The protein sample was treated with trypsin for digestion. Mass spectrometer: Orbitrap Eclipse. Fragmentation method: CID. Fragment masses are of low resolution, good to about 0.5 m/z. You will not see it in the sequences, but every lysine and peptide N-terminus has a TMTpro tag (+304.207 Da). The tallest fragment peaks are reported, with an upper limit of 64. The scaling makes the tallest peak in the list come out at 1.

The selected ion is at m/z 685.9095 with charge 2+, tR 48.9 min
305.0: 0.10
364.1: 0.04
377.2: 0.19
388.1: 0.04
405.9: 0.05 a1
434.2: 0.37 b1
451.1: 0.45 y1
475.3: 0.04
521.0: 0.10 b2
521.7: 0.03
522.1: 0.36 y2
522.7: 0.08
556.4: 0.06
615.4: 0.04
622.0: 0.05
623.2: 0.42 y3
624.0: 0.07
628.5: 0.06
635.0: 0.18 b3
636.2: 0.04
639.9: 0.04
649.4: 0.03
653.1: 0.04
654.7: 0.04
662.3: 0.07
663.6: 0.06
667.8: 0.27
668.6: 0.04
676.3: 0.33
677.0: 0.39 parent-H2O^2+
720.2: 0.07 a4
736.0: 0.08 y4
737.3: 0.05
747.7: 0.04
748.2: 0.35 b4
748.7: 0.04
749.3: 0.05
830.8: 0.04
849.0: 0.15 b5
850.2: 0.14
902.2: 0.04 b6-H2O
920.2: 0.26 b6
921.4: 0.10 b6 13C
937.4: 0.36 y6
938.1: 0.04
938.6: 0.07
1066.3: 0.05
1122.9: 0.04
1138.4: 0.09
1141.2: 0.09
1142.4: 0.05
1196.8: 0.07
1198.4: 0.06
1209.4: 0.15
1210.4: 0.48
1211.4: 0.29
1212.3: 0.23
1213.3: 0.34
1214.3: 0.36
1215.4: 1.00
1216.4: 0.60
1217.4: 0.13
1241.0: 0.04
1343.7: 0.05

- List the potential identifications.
  ESNLTAK
Match confidence: secure

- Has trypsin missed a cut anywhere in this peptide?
  Zero.